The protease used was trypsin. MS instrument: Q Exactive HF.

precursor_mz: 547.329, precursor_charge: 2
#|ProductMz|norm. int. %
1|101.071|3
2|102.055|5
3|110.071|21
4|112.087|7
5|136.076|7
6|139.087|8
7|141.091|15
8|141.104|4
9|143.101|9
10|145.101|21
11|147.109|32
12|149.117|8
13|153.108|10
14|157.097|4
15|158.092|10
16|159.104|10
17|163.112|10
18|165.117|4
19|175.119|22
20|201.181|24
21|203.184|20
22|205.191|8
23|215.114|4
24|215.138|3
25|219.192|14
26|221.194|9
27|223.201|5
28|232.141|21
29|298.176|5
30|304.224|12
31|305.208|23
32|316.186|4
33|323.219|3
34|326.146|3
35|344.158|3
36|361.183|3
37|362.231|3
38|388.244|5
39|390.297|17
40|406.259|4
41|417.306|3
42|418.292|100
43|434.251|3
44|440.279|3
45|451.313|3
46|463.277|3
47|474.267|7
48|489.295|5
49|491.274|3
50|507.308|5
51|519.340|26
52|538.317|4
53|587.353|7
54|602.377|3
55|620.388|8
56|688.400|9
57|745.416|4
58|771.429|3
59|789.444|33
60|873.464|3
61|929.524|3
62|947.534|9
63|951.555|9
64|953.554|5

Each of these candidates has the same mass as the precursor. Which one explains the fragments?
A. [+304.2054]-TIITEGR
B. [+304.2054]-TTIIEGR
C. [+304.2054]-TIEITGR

Pick B, [+304.2054]-TTIIEGR. b and y ions matched in the spectrum: 6 for A, 9 for B and 5 for C.

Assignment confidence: firm
Fragment matches: 175.119 = y_1; 232.141 = y_2; 361.183 = y_3; 474.267 = y_4; 587.353 = y_5; 688.400 = y_6; 406.259 = b_1; 507.308 = b_2; 620.388 = b_3; 158.092 = y_1-NH3; 215.114 = y_2-NH3; 344.158 = y_3-NH3; 489.295 = b_2-H2O; 602.377 = b_3-H2O; 102.055 = Imm-E; 112.087 = Imm-R-NH3